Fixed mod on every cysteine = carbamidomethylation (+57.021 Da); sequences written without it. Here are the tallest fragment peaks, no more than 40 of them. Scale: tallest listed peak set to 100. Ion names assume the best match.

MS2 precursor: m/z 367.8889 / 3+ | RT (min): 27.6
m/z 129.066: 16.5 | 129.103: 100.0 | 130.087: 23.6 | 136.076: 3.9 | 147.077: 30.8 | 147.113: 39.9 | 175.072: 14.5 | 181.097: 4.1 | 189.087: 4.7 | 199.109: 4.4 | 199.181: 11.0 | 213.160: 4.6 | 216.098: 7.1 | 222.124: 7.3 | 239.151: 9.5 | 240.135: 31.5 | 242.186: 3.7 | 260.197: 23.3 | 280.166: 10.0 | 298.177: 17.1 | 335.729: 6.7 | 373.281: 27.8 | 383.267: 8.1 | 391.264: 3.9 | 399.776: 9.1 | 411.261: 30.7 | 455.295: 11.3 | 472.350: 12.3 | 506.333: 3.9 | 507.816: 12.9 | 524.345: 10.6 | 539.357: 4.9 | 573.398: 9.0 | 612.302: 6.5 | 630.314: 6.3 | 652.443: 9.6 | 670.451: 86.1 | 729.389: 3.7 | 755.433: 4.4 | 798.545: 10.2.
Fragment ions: y(1) +K = 147.113; y(2) +I = 260.197; y(3) +L = 373.281; y(4) +V = 472.350; y(5) +T = 573.398; y(6) +P = 670.451; y(6)^2+ = 335.729; y(7) +K = 798.545; y(7)^2+ = 399.776; y(9)^2+ +SQ[Deamidated] = 507.816; b(2) +SS = 175.072; b(6) = 630.314; y(1)-H2O = 129.103; y(1)-NH3 = 130.087; y(2)-H2O = 242.186; y(6)-H2O = 652.443; y(7)-NH3^2+ = 391.264; y(8)-H2O^2+ = 455.295; b(6)-H2O = 612.302; a(2) = 147.077; PT-H2O internal = 181.097; PT internal = 199.109; VL internal = 213.160; PTV-H2O internal = 280.166; PTV internal = 298.177; PTVL internal = 411.261; PTVLI internal = 524.345
Top hit: SSQ[Deamidated]KPTVLIK
Match confidence: 99%
Modifications: deamidation on Q3; Calculated mass: 1100.6441 Da; Explained intensity: 82%; Protein: Cytoplasmic dynein 2 intermediate chain 2 (DYNC2I2, Q96EX3); Neutral mass: 1100.645 Da

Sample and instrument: Sample species: Homo sapiens. Proteolysis: trypsin. Tandem mass spectra were obtained by HCD.